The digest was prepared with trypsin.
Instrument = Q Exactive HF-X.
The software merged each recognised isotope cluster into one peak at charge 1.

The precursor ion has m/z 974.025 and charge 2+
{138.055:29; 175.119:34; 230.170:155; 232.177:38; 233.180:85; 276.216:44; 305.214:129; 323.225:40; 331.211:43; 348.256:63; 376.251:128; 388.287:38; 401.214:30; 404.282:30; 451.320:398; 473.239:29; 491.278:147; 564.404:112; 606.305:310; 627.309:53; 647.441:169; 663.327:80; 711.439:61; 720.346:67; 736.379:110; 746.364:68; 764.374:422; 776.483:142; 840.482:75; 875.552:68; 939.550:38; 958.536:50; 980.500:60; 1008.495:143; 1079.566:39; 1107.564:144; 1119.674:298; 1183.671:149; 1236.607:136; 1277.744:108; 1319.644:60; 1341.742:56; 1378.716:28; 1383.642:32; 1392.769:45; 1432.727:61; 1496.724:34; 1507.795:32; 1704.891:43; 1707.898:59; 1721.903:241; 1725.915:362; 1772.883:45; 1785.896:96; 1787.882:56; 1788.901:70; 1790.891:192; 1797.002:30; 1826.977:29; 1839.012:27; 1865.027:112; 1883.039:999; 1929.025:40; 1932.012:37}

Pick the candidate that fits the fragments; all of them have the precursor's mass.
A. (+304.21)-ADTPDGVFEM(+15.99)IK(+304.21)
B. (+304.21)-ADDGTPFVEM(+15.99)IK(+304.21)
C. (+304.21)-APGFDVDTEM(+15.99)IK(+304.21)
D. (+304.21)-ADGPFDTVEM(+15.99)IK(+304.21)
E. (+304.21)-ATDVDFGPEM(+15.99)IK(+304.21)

Option B.

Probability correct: 0.99
Peak labels: y1 451.320; y2 564.404; y3 711.439; y4 840.482; y5 939.550; y7 1183.671; y9 1341.742; b1 376.251; b2 491.278; b3 606.305; b4 663.327; b5 764.374; b7 1008.495; b8 1107.564; b9 1236.607; b10 1383.642; b11 1496.724; y3-CH4SO 647.441; y4-CH4SO 776.483; y5-CH4SO 875.552; y7-CH4SO 1119.674; y9-CH4SO 1277.744; y10-CH4SO 1392.769; y11-CH4SO 1507.795; b5-H2O 746.364; b10-CH4SO 1319.644; b11-CH4SO 1432.727; a1 348.256; a5 736.379; a7 980.500; a8 1079.566; int(PFVE) 473.239; intact tag 305.214